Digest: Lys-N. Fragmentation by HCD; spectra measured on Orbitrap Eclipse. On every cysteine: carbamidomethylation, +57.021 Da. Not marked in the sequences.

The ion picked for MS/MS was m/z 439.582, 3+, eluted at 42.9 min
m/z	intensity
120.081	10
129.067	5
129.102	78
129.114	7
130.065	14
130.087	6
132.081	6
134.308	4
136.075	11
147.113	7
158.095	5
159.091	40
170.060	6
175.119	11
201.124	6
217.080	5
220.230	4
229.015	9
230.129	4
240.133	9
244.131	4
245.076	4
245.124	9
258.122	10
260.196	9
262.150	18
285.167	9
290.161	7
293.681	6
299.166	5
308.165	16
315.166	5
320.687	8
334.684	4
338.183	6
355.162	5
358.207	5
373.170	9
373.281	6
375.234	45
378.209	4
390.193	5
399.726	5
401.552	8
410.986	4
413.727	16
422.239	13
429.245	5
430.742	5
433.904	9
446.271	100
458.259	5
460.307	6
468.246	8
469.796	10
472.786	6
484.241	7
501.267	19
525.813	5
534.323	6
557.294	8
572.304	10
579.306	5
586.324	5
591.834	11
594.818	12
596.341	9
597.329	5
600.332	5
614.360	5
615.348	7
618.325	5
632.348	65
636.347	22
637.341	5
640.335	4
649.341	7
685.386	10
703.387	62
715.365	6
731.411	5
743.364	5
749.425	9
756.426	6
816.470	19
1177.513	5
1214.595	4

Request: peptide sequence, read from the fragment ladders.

Precursor m/z = 439.582, charge = 3+, neutral mass = 1315.724 Da.

y series, read from the C-terminus, beginning at water plus a proton (19.018):
y1 175.119: +156.101 = R
y2 262.150: +87.031 = S
y3 375.234: +113.084 = L/I
y4 446.271: +71.037 = A
y5 632.348: +186.077 = W
y6 703.387: +71.039 = A
y7 816.470: +113.083 = L/I
Beyond the last y ion, up to the whole peptide (MH+): 500.26 = unidentified residues

Beginning at a proton (1.007), read the b ions from the N-terminus:
b2 244.131: +243.124 = a gap that fits D + K, or R + S (order open)
b3 373.170: +129.039 = E
b4 501.267: +128.097 = K
b6 685.386: +184.119 = a gap that fits A + L/I (order open)

Sequence with mass gaps: (243.124 Da)EKLAWALSR. I and L are not distinguished.

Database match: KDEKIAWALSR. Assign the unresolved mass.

KD weighs 243.122, for the gap of 243.124.
Total: 1315.725 Da calculated, 1315.724 Da from the precursor.

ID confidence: 0.99
Peak annotations: 129.114 = Imm-R, 159.091 = Imm-W, 175.119 = y(1), 201.124 = internal LS, 217.080 = internal DE-CO, 230.129 = internal AW-CO, 244.131 = b(2), 245.076 = internal DE, 245.124 = y(2)-NH3, 258.122 = internal AW, 262.150 = y(2), 299.166 = b(5)-NH3++, 308.165 = y(5)-NH3++, 334.684 = b(6)-NH3++, 355.162 = b(3)-H2O, 358.207 = y(3)-NH3, 373.170 = b(3), 375.234 = y(3), 429.245 = y(4)-NH3, 433.904 = prec-NH3+++, 446.271 = y(4), 472.786 = y(8)++, 484.241 = b(4)-NH3, 501.267 = b(4), 594.818 = y(10)++, 596.341 = b(5)-H2O, 597.329 = b(5)-NH3, 632.348 = y(5), 685.386 = b(6), 703.387 = y(6), 816.470 = y(7)